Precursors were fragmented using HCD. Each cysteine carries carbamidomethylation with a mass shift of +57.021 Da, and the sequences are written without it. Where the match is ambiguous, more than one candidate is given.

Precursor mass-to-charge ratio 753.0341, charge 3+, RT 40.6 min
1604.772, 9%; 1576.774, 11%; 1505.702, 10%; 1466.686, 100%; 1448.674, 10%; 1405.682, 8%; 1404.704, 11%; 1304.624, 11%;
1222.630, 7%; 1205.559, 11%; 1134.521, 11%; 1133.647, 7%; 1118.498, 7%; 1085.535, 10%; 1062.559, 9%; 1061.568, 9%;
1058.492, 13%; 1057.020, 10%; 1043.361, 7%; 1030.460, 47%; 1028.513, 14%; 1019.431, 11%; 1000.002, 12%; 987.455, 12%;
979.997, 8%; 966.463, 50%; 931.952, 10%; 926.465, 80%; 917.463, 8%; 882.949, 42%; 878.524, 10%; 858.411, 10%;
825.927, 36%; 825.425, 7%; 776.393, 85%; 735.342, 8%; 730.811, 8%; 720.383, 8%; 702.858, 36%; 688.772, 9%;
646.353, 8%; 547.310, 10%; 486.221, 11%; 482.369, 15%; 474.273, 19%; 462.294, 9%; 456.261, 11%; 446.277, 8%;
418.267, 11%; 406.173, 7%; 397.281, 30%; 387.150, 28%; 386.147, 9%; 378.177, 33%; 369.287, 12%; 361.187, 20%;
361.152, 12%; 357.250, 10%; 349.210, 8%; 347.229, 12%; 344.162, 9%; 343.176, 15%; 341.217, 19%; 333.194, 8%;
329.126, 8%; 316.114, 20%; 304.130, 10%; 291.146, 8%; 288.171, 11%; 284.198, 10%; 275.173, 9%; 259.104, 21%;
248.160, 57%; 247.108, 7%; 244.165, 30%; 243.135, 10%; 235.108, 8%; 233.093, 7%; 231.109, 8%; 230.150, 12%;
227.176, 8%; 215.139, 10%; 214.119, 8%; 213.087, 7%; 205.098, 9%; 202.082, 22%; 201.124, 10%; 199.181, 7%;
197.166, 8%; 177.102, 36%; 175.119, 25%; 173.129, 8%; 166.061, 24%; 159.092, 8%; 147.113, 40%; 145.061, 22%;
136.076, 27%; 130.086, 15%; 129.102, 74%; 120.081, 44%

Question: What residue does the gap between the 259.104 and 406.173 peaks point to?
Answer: The gap equals 147.069 and corresponds to phenylalanine (F), which has a residue mass of 147.068.

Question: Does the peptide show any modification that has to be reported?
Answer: No modification to report.

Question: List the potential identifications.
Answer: SGGGFSNVFPRPSYQEEAVTK (0.99)

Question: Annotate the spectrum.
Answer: {"147.113": "y_1", "248.160": "y_2", "347.229": "y_3", "418.267": "y_4", "547.310": "y_5", "1404.704": "y_12", "702.858": "y_12++", "776.393": "y_13++", "825.927": "y_14++", "882.949": "y_15++", "926.465": "y_16++", "1000.002": "y_17++", "1028.513": "y_18++", "1057.020": "y_19++", "1085.535": "y_20++", "145.061": "b_2", "202.082": "b_3", "259.104": "b_4", "406.173": "b_5", "129.102": "y_1-H2O", "130.086": "y_1-NH3", "230.150": "y_2-H2O", "201.124": "y_4-NH3++", "1134.521": "y_10-NH3", "917.463": "y_16-H2O++", "231.109": "a_4", "378.177": "a_5", "361.187": "int(NVF)", "387.150": "int(QEE)", "120.081": "F immonium", "136.076": "Y immonium"}

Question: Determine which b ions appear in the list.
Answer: b2, b3, b4 and b5.

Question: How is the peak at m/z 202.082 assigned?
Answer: The signal at m/z 202.082 corresponds to b_3, namely the first 3 residues (SGG), charge 1+.

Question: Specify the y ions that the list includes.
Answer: y1, y2, y3, y4, y5, y12, y13, y14, y15, y16, y17, y18, y19 and y20.